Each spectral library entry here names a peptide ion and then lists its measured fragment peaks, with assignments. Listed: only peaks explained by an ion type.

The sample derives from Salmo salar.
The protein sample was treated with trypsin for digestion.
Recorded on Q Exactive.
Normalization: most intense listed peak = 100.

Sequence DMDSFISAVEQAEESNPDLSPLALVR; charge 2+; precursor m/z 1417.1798
175.118;36 y1
219.079;15 a2
332.122;13 int DSF-H2O
350.133;10 int DSF
387.269;13 y3
431.122;42 b4-H2O
458.308;14 y4
578.187;19 b5-H2O
668.446;100 y6
755.478;86 y7
868.554;97 y8
983.593;17 y9
1080.641;100 y10
1194.681;18 y11
1195.685;19 y11 iso1
1281.711;40 y12
1410.767;15 y13
1539.791;40 y14
1610.834;38 y15
Confidence: high

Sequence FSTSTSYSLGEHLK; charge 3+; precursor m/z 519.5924
161.092;23 int ST-CO
171.077;33 int ST-H2O
189.087;29 int ST
207.113;54 a2
235.107;18 b2
251.150;21 int HL
306.121;13 int GEH-H2O
318.145;9 b3-H2O
324.130;42 int GEH
397.256;39 y3
405.178;4 b4-H2O
437.213;26 int LGEH
583.320;100 y5
696.404;41 y6
783.436;89 y7
928.484;5 y8-H2O
946.500;35 y8
1033.528;29 y9
1134.589;14 y10
1221.607;11 y11
Confidence: high

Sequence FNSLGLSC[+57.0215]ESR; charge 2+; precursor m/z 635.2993
245.093;14 b2-NH3
262.119;34 b2
331.141;27 b3-H2O
349.151;14 b3
534.198;3 y4-NH3
551.223;9 y4
638.256;37 y5
719.374;4 b7
751.341;17 y6
790.352;5 y7-H2O
791.333;6 y7-NH3
808.362;100 y7
921.446;23 y8
990.477;3 y9-H2O
1008.479;44 y9
1105.503;1 y10-NH3
1122.529;6 y10
Confidence: high

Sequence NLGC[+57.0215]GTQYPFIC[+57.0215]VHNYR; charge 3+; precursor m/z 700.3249
200.139;64 a2
211.108;9 b2-NH3
217.133;8 int PF-CO
228.134;29 b2
245.128;11 int PF
268.130;5 b3-NH3
285.156;7 b3
301.098;4 int C[+57.0215]GT-H2O
319.106;4 int C[+57.0215]GT
338.181;5 y2
397.164;4 int C[+57.0215]VH
452.225;11 y3
481.238;5 y7^2+
518.244;4 int PFIC[+57.0215]
589.284;26 y4
603.298;23 y9^2+
684.830;6 y10^2+
688.352;15 y5
831.360;4 y6-NH3
848.383;43 y6
961.468;19 y7
1108.534;13 y8
1188.554;5 y9-NH3
1205.588;100 y9
1368.652;18 y10
Confidence: high